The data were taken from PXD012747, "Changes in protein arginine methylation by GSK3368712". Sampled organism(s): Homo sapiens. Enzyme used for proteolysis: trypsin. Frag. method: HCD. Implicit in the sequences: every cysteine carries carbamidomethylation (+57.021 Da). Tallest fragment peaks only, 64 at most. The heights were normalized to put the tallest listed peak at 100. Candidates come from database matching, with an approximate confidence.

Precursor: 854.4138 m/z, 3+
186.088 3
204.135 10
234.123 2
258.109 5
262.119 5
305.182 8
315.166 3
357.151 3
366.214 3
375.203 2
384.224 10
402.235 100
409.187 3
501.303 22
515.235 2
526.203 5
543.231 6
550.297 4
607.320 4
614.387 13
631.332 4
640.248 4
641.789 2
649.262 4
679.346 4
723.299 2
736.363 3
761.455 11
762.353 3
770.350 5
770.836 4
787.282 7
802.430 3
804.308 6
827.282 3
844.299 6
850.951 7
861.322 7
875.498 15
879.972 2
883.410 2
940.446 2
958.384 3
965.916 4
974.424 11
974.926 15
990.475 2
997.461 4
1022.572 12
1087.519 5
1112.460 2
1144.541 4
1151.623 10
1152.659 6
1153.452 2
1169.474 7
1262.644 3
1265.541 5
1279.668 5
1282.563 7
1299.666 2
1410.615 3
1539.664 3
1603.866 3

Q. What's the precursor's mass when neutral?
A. The m/z less the proton mass (1.00728), all multiplied by 3, is 2560.220 Da.

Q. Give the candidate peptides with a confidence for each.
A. GQGNWNM(ox)GPPGGLQEFNFIVPTGK
Confidence: 99%
Other possibilities: none close

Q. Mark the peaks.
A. {"y4": 402.235, "y5": 501.303, "y8": 875.498, "y6": 614.387, "y9": 1022.572, "y7": 761.455, "y2": 204.135, "y4-H2O": 384.224, "y3": 305.182, "b13": 1282.563, "y16++": 850.951, "b7-NH3": 787.282, "b12": 1169.474, "b8": 861.322, "b5": 543.231, "b8-NH3": 844.299, "b7": 804.308, "y11": 1279.668, "int(QE)": 258.109, "b5-NH3": 526.203, "int(FN)": 262.119, "b13-NH3": 1265.541, "int(PPGGLQ)": 550.297, "y11-H2O++": 631.332, "b6-NH3": 640.248, "y11-NH3": 1262.644, "b14": 1410.615, "b2": 186.088, "b15": 1539.664, "b9": 958.384, "int(FNF)": 409.187, "b4": 357.151, "y15++": 802.430, "int(NFI)": 375.203, "int(FN-CO)": 234.123, "b11": 1112.460, "a5": 515.235}

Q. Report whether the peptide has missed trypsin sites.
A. Missed sites: 0.

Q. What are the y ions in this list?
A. y2, y3, y4, y5, y6, y7, y8, y9, y11, y15 and y16.

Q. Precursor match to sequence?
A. Referenced to the computed m/z of 854.4129, the error is +1.0 ppm.

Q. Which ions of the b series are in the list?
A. b2, b4, b5, b7, b8, b9, b11, b12, b13, b14 and b15.